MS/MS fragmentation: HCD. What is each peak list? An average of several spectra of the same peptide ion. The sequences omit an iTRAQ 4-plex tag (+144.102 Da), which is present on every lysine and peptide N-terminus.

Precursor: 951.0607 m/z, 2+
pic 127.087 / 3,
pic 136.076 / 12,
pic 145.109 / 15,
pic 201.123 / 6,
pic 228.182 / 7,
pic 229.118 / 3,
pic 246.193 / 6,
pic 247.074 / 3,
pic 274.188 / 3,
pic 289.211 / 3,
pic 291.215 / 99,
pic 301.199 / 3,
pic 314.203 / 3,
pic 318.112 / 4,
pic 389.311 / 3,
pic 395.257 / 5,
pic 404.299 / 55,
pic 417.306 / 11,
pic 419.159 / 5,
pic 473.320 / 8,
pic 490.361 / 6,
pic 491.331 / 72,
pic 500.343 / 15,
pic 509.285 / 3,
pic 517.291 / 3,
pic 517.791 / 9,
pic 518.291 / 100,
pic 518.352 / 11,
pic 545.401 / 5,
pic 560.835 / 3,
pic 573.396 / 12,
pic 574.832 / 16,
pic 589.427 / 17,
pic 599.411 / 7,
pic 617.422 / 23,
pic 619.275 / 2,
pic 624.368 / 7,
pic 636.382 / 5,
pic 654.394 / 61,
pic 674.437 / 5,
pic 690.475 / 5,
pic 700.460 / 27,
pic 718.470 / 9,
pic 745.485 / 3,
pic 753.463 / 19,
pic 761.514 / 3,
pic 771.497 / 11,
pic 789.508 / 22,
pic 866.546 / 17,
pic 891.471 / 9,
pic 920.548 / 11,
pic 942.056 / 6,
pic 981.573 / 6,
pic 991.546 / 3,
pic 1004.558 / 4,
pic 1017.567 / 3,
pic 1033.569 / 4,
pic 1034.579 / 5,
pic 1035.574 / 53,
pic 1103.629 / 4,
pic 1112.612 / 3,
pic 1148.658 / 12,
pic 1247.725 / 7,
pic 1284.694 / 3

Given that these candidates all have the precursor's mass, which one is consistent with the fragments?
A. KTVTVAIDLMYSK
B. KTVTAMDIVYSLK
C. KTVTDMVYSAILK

Option B.

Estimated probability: 0.99
Assignments:
immonium Y 136.08
tag ion 145.11
internal TV 201.12
internal DI 229.12
internal MD 247.07
y1-17 274.19
y1 291.22
internal AMD 318.11
a1 389.31
y2 404.30
b1 417.31
internal TAMD 419.16
y3-18 473.32
a2 490.36
y3 491.33
b2-18 500.34
b7-18^2 509.29
b7^2 518.29
b2 518.35
b8^2 574.83
a3 589.43
b3-18 599.41
b3 617.42
b9^2 624.37
y4-18 636.38
y4 654.39
a4 690.48
b4-18 700.46
b4 718.47
y5 753.46
a5 761.51
b5-18 771.50
b5 789.51
y6 866.55
b6 920.55
p-18^2 942.06
y7 981.57
b7-18 1017.57
b7 1035.57
y8 1112.61
b8 1148.66
b9 1247.73
y10 1284.69